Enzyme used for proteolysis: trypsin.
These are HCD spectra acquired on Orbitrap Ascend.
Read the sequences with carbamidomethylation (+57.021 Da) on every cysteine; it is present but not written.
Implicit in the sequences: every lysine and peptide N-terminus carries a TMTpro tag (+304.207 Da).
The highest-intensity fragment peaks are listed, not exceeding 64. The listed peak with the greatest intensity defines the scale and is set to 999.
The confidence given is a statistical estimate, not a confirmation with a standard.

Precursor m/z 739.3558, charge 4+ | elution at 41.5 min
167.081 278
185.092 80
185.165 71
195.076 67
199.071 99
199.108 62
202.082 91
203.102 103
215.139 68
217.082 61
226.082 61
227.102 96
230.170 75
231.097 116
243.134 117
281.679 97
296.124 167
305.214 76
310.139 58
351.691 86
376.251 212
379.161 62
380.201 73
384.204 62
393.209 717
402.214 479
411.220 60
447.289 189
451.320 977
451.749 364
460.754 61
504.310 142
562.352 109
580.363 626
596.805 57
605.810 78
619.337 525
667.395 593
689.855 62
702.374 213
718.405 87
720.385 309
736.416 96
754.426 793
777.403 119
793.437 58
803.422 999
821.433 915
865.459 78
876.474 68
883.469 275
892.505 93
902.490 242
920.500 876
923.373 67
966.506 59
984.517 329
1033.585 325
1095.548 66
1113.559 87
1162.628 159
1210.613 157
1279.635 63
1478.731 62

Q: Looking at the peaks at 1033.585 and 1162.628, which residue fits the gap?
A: Gap 129.043: glutamate (E), residue mass 129.043.

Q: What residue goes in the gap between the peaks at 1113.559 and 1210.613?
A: The gap is 97.054, which matches proline (P), residue mass 97.053.

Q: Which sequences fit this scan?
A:
  AAGDTTVIENSDVS[Phospho]PETESSEK - 98%

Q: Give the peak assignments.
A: b6-H2O = 803.42, y1 = 451.32, b6 = 821.43, b7 = 920.50, y4 = 754.43, y2 = 580.36, y3 = 667.40, b4 = 619.34, y6 = 984.52, b8 = 1033.59, b5 = 720.39, y5 = 883.47, b7-H2O = 902.49, b5-H2O = 702.37, b1 = 376.25, b2 = 447.29, b9 = 1162.63, y8 = 1210.61, b3 = 504.31, int. IE = 243.13, int. ET = 231.10, y2-H2O = 562.35, int. TT = 203.10, int. DT-H2O = 199.07, y2-H2O(2+) = 281.68, int. PE = 227.10, y4-H2O = 736.42, a7 = 892.51, int. NS = 202.08, y7 = 1113.56, int. TT-H2O = 185.09, y8(2+) = 605.81, y5-H2O = 865.46, whole tag = 305.21, int. IE-CO = 215.14, y7-H2O = 1095.55, y9-H3PO4 = 1279.64, y10-H3PO4(2+) = 689.86, int. PE-CO = 199.11, b12 = 1478.73, int. DT = 217.08, y6-H2O = 966.51, a6 = 793.44, y8-H2O(2+) = 596.81

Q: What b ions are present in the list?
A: b1, b2, b3, b4, b5, b6, b7, b8, b9 and b12.

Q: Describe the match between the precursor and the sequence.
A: Theoretical m/z 739.3557; mass error +0.1 ppm.